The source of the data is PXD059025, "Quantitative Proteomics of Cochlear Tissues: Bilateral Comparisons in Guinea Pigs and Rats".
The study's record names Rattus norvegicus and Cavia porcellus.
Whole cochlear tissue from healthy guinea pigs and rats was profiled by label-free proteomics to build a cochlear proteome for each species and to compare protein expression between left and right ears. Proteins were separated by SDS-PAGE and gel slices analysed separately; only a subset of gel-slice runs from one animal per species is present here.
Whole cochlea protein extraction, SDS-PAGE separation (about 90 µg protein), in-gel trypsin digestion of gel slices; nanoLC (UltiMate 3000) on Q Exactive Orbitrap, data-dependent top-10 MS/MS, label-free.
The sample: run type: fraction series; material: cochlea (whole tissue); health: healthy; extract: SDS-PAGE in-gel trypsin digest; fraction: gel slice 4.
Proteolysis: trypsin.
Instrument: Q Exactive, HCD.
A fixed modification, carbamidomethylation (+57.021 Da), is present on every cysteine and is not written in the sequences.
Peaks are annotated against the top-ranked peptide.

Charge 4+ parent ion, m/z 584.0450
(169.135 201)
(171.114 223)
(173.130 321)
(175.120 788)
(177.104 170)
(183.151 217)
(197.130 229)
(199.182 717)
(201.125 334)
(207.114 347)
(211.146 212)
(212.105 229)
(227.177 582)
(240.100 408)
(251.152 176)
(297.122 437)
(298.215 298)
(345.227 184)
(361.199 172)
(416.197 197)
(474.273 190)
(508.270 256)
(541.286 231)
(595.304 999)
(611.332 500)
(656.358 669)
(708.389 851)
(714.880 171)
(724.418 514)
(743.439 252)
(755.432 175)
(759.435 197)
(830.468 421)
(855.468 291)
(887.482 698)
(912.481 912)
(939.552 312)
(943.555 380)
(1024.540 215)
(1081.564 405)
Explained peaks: [(175.120, "y1"), (345.227, "y3"), (474.273, "y4"), (611.332, "y5"), (724.418, "y6"), (887.482, "y7"), (1024.540, "y8"), (1081.564, "y9"), (541.286, "y9++"), (714.880, "y12++")]
Putative peptide: TSFQENPTSFLGHYLHEVAR
Match probability: 90%
Modified residues: none | Elemental formula: C105H153N29O32 | Calculated monoisotopic mass: 2332.1236 Da | Precursor mass error: +11.7 ppm | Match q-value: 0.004 | From protein: Albumin (Alb, P02770) | Organism: Rattus norvegicus | Precursor neutral mass: 2332.151 Da | Cleavage: one end was not made by the enzyme | Order taken from the database: T1-T8, S9-L11, V18-A19